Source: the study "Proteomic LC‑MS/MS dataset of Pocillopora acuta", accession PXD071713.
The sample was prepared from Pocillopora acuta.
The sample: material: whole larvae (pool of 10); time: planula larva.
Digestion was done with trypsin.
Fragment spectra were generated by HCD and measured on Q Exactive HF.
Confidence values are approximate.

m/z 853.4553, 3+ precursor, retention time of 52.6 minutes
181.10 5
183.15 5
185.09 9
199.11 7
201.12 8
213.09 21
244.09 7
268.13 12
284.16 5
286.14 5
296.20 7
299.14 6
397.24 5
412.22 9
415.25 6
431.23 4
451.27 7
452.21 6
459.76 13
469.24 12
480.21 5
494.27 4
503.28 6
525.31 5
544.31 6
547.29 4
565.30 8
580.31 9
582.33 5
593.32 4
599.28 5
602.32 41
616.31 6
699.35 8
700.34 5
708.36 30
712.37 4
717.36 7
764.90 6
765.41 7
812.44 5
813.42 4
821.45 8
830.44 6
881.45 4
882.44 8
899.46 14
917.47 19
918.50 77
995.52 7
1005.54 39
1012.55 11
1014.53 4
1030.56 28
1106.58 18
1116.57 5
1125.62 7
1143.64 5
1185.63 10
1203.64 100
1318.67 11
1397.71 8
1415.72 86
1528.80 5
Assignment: LSLTFGPSNILPDPTSPLQEYLR 98%
Molecular formula: C117H184N28O36
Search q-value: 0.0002
Order not shown by the fragments: L1-S2, L3-T4, F5-N9, Y21-R23
Explained peaks: 181.10 = int. PT-H2O | 185.09 = int. PS | 199.11 = int. PT | 201.12 = b2 | 213.09 = int. PD | 268.13 = int. PTS-H2O | 286.14 = int. PTS | 296.20 = b3-H2O | 299.14 = int. PSN | 397.24 = b4-H2O | 412.22 = int. PSNI | 415.25 = b4 | 451.27 = y3 | 459.76 = y7^2+ | 494.27 = y8-H2O^2+ | 525.31 = int. PSNIL | 544.31 = b5-H2O | 580.31 = y4 | 593.32 = y10-H2O^2+ | 602.32 = y10^2+ | 699.35 = y12-H2O^2+ | 708.36 = y5 | 764.90 = y13^2+ | 812.44 = y14-H2O^2+ | 821.45 = y6 | 899.46 = b9-H2O | 917.47 = b9 | 918.50 = y7 | 1005.54 = y8 | 1012.55 = b10-H2O | 1030.56 = b10 | 1106.58 = y9 | 1143.64 = b11 | 1185.63 = y10-H2O | 1203.64 = y10 | 1318.67 = y11 | 1397.71 = y12-H2O | 1415.72 = y12 | 1528.80 = y13